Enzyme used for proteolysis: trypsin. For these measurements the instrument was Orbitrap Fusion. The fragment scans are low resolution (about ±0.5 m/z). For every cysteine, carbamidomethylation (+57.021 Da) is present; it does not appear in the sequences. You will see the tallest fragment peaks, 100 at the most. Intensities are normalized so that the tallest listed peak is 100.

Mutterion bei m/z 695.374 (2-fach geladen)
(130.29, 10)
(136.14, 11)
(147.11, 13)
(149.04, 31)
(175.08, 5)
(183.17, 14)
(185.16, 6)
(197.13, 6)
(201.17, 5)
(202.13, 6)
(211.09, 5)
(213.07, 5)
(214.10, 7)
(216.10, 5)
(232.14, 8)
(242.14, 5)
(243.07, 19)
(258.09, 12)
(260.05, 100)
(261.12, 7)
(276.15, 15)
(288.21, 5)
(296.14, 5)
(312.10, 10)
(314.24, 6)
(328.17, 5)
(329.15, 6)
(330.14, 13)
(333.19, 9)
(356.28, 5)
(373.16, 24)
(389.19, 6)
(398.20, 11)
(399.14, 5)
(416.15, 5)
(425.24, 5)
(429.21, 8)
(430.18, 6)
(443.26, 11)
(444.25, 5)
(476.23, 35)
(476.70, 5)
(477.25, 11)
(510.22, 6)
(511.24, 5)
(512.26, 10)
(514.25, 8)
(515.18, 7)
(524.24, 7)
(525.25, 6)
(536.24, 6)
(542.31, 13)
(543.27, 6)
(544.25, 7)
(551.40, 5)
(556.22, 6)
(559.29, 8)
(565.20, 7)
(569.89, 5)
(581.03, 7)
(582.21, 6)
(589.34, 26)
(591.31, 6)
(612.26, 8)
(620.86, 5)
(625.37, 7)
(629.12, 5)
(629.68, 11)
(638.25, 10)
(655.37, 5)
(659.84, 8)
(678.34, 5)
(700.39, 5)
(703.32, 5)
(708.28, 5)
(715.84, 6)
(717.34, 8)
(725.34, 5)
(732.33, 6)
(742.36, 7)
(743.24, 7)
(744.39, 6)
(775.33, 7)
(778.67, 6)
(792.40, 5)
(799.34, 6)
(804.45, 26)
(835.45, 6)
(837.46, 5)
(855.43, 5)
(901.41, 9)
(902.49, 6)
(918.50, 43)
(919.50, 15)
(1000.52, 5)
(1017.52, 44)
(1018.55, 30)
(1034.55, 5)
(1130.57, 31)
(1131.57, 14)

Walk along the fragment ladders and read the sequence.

The precursor has m/z 695.374 and charge 2+, which gives a neutral mass of 1388.733 Da.

Beginning at water plus a proton (19.018), read the y ions from the C-terminus:
y1 147.11: +128.09 = K/Q
y2 276.15: +129.04 = E
y3 389.19: +113.04 = L/I
y4 476.23: +87.04 = S
y5 589.34: +113.11 = L/I
y6 717.34: +128.00 = K/Q
y7 804.45: +87.11 = S
y8 918.50: +114.05 = N
y9 1017.52: +99.02 = V
y10 1130.57: +113.05 = L/I
Whole peptide (MH+) minus the last y ion: 259.17 = a gap consistent with C(+57.02) + V, or K/Q + M

The b ladder begins at 1.007 (a proton) and is read from the N-terminus:
b2 260.05: +259.04 = a gap consistent with C(+57.02) + V, or K/Q + M
b3 373.16: +113.11 = L/I

These singly charged ions give only part of the sequence: {259.04}LVNS(K/Q)LSLE(K/Q). Leu and Ile weigh the same, so both are written L.

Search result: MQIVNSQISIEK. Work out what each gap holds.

- MQ: calculated 259.099, observed 259.04
Its calculated mass is 1388.733 Da, and the precursor gives 1388.733.

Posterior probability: 99%
Peak assignments:
- y1, 147.11
- a2, 232.14
- b2-18, 242.14
- b2-17, 243.07
- y2-18, 258.09
- b2, 260.05
- y2, 276.15
- b3, 373.16
- y3, 389.19
- y4, 476.23
- y5, 589.34
- b6-18, 655.37
- y6-17, 700.39
- y6, 717.34
- y7, 804.45
- y8-17, 901.41
- y8-17 isotope, 902.49
- y8, 918.50
- y8 isotope, 919.50
- y9-17, 1000.52
- y9, 1017.52
- y9 isotope, 1018.55
- y10, 1130.57
- y10 isotope, 1131.57